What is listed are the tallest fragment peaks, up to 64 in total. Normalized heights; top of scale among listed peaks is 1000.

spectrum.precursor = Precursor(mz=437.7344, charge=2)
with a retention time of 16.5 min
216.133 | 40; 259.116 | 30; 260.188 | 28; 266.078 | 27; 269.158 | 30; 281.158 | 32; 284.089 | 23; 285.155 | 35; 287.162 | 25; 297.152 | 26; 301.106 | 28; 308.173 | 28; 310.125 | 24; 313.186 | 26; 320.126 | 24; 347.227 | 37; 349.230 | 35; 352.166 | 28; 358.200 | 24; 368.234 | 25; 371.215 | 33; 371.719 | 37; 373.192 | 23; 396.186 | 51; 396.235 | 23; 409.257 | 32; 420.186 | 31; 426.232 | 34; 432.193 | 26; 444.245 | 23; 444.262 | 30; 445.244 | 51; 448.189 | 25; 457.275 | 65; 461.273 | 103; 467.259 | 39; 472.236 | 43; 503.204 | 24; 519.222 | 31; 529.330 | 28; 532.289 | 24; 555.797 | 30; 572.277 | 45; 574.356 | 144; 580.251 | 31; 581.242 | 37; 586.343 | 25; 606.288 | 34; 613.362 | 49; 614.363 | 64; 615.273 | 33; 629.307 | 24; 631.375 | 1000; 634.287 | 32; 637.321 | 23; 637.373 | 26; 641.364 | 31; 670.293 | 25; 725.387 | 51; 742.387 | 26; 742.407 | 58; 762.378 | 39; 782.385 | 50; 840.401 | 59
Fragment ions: 284.089 b3-NH3 | 285.155 internal-GIN | 347.227 y3 | 371.215 y7-H2O(2+) | 396.186 b4-H2O | 444.245 y4-NH3 | 461.273 y4 | 574.356 y5 | 613.362 y6-H2O | 615.273 b6 | 631.375 y6 | 742.407 y7-NH3
Sequences that fit:
1. DQGINSIK - 99%
Modified residues: none
Elemental formula: C36H63N11O14
Monoisotopic mass: 873.4556 Da
Error: -1.5 ppm
Matched intensity: 48%
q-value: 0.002
Precursor neutral mass: 873.454 Da
Cleavage: one end was not made by the enzyme

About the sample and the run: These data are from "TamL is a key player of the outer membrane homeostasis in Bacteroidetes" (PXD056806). The origin of the sample is Flavobacterium johnsoniae. Conditions of this sample: medium: CYE medium. Digestion: trypsin. Run on timsTOF Pro.